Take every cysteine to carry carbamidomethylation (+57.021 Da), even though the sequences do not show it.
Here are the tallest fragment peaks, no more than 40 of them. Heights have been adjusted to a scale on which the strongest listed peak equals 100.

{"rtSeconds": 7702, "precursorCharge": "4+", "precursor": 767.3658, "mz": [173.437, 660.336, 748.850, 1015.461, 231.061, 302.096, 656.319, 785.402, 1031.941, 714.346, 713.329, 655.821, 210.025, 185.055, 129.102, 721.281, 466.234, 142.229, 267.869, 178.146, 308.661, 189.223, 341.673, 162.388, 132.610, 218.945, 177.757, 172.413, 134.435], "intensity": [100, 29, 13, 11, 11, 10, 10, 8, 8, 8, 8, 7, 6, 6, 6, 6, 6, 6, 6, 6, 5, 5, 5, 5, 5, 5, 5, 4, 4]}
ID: DDALEKLDDLNQSLADYCAQKPPN[Deamidated]GFK (very likely, 85%)
Mods: deamidation on N24 | Chemical formula: C132H204N34O48S | Intensity explained: 41% | Cleavages seen: 9 of 26 | Protein match: Tudor domain-containing protein 1 (Tdrd1, Q99MV1) | Protein positions: 730-756
Peak annotations:
  129.102 y1-H2O
  231.061 b2
  302.096 b3
  466.234 y4
  655.821 y11^2
  656.319 y11^2+i
  660.336 y6
  713.329 y12^2
  748.850 y13^2
  785.402 b7
  1015.461 b9
  1031.941 b18-NH3^2

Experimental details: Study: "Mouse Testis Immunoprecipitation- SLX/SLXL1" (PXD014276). The sample analysed here came from Mus musculus. The sample: material: testis lysate; treatment: SLX/SLXL1 antibody immunoprecipitation. The digestion used trypsin. Fragmented by HCD.